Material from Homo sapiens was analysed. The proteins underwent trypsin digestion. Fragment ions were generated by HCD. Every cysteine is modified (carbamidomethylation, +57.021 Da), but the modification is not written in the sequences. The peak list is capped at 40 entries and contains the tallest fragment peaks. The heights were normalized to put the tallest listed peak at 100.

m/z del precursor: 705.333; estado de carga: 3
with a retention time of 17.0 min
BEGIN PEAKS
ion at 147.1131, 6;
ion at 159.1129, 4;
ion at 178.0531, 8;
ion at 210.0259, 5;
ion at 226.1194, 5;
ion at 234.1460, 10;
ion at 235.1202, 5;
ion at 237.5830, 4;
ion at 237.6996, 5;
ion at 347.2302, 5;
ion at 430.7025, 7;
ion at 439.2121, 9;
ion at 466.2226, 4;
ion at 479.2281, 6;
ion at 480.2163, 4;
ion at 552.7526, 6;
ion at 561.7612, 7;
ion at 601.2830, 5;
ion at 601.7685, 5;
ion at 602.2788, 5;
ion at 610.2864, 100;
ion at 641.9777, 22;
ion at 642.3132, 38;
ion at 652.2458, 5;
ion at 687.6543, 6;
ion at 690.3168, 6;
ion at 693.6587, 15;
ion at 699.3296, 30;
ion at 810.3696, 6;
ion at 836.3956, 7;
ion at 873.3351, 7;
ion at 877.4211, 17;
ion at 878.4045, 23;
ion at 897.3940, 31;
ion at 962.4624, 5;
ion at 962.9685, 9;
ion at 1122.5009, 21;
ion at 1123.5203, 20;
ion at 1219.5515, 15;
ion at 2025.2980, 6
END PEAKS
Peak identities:
  147.1131 y1
  234.1460 y2
  347.2302 y3
  810.3696 y7
  897.3940 y8
  1122.5009 y10
  561.7612 y10^2
  1219.5515 y11
  610.2864 y11^2
  552.7526 y10-H2O^2
  601.2830 y11-H2O^2
  601.7685 y11-NH3^2
  690.3168 b6-NH3
  877.4211 b8-H2O
  878.4045 b8-NH3
  439.2121 b8-H2O^2
  699.3296 precursor-H2O^3
  226.1194 int. PQ
  235.1202 int. PH
Top candidate: QSEKPHSTPPQSCTSDLSK
Posterior probability: 0.90
Modifications: only the fixed ones | Elemental formula: C86H140N26O34S | Calculated mass: 2112.9746 Da | Order not fixed by the main ion series: Q1-T8, P10-Q11, C13-D16